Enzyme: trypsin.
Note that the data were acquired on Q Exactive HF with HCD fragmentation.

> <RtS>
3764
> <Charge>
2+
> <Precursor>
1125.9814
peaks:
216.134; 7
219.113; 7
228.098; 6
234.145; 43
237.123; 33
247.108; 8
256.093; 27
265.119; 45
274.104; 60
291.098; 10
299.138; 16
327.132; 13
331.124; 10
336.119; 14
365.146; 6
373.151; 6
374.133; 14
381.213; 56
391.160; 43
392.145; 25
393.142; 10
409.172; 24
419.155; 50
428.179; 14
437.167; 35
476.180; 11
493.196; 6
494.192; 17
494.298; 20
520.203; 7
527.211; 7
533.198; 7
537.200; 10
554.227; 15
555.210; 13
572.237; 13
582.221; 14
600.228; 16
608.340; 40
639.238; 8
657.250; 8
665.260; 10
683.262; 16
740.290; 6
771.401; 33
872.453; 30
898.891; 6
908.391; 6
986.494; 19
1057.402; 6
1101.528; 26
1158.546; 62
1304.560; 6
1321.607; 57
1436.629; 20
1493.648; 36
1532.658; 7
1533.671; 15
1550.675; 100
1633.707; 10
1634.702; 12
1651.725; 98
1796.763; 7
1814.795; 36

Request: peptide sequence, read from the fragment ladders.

The precursor sits at m/z 1125.9814 with charge 2+, so the neutral mass is 2249.948 Da.

Series: y; read from: C-terminus; start: water plus a proton (19.018):
y2 234.145: +215.127 = a gap (could be K + S, in either order)
y3 381.213: +147.068 = F
y4 494.298: +113.085 = L/I
y5 608.340: +114.042 = N
y6 771.401: +163.061 = Y
y7 872.453: +101.052 = T
y8 986.494: +114.041 = N
y9 1101.528: +115.034 = possibly D
y10 1158.546: +57.018 = G
y11 1321.607: +163.061 = Y
y12 1436.629: +115.022 = D
y13 1493.648: +57.019 = G
y14 1550.675: +57.027 = G
y15 1651.725: +101.050 = T
y16 1814.795: +163.070 = Y
Delta mass, final y ion to intact peptide (MH+): 436.16 = residues left unassigned

Starting from a proton (1.007), the b series reads from the N-terminus:
b 274.104: +273.097 = a gap (could be S + W, in either order)
b 437.167: +163.063 = Y
b 600.228: +163.061 = Y

Together the steps give [273.097 Da]YYTGGDYG[115.034 Da]NTYNLF[215.127 Da], with each open stretch written as its mass. L = Leu or Ile.

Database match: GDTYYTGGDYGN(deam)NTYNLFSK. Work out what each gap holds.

273.097 = GDT (calculated 273.096)
115.034 = N(deam) (calculated 115.027)
215.127 = SK (calculated 215.127)
The peptide's calculated mass is 2249.939 Da.

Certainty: 95%
Labelled peaks:
  216.134 y2-H2O
  234.145 y2
  237.123 int. TY-CO
  247.108 int. TY-H2O
  256.093 b3-H2O
  265.119 int. TY
  274.104 b3
  299.138 int. YY-CO
  327.132 int. YY
  331.124 int. N(deam)NT
  336.119 int. GDY
  381.213 y3
  393.142 int. GGDY
  409.172 a4
  419.155 b4-H2O
  428.179 int. TYY
  437.167 b4
  494.192 int. N(deam)NTY
  494.298 y4
  572.237 a5
  582.221 b5-H2O
  600.228 b5
  608.340 y5
  683.262 b6-H2O
  740.290 b7-H2O
  771.401 y6
  872.453 y7
  898.891 y16-H2O++
  986.494 y8
  1101.528 y9
  1158.546 y10
  1321.607 y11
  1436.629 y12
  1493.648 y13
  1532.658 y14-H2O
  1550.675 y14
  1633.707 y15-H2O
  1634.702 y15-NH3
  1651.725 y15
  1796.763 y16-H2O
  1814.795 y16